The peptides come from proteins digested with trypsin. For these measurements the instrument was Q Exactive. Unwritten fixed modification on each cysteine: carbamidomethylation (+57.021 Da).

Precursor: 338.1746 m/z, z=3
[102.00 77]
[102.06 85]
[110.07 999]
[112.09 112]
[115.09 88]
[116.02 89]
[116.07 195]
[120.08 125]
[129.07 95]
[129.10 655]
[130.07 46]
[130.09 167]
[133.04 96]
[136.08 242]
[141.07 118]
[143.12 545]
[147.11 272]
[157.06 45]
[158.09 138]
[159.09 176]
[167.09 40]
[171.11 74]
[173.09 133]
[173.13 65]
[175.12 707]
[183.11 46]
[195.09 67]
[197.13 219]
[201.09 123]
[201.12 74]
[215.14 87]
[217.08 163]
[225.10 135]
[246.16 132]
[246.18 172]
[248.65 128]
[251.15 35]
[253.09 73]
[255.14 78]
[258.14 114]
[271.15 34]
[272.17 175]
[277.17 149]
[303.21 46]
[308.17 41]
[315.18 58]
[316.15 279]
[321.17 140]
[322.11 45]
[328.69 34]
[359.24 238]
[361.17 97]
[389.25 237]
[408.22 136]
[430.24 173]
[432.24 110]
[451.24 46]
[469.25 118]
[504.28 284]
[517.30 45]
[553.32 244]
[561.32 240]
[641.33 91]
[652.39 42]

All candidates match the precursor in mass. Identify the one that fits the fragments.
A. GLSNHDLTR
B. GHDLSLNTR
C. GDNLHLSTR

Answer: A
The b and y ion matches total 7 for A, 2 for B and 1 for C.

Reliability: 90%
Identified fragments:
y1 175.12
y3 389.25
y4 504.28
y5 641.33
y5²⁺ 321.17
b2 171.11
b3 258.14
y1-NH3 158.09
y8-H2O²⁺ 469.25
a2 143.12
imm H 110.07
imm R-NH3 112.09